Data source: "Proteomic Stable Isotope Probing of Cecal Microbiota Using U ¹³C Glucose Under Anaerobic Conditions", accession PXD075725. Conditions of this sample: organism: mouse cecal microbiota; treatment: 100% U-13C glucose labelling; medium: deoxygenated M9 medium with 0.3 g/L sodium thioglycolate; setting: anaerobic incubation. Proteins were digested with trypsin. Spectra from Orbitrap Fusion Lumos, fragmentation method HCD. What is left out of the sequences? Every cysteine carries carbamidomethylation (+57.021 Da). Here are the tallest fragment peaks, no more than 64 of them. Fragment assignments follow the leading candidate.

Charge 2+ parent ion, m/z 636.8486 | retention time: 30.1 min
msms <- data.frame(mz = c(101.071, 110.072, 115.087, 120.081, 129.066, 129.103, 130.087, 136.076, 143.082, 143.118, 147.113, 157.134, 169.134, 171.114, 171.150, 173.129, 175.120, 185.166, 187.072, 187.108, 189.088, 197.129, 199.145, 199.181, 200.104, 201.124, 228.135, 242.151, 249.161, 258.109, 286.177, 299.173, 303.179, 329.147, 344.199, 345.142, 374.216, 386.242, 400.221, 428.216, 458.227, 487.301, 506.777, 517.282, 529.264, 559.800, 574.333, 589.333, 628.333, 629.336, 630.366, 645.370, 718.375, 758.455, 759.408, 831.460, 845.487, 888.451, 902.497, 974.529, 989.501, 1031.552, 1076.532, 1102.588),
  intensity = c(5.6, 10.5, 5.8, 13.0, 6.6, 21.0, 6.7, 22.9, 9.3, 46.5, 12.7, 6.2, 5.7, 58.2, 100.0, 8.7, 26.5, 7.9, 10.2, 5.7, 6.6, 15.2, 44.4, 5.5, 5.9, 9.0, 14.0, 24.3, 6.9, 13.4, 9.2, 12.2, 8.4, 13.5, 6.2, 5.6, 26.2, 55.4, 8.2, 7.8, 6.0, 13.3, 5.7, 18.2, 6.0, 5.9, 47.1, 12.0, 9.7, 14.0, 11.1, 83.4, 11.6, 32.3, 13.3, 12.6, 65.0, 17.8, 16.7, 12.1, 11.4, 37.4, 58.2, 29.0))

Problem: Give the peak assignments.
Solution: y1 +R 175.120, y2 +Q 303.179, y3 +A 374.216, y4 +I 487.301, y5 +S 574.333, y6 +A 645.370, y7 +L 758.455, y8 +S 845.487, y9 +E 974.529, y10 +G 1031.552, y11 +A 1102.588, b2 +VA 171.114, b3 +A 242.151, b4 +G 299.173, b5 +E 428.216, b7 +SL 628.333, a2 143.118, a5 400.221, AA-CO internal 115.087, AG internal 129.066, AA internal 143.082, SL-CO internal 173.129, GE internal 187.072, AQ internal 200.104, SL internal 201.124, AGE internal 258.109, AAGE internal 329.147, AGES internal 345.142, Q immonium 101.071

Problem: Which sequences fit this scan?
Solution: {"VAAGESLASIAQR": "99%"}

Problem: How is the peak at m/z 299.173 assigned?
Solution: The peak at m/z 299.173 is assigned to b4, which represents the first 4 residues (VAAG), charge 1+.

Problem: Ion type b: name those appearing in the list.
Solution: b2, b3, b4, b5 and b7.

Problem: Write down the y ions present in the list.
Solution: y1, y2, y3, y4, y5, y6, y7, y8, y9, y10 and y11.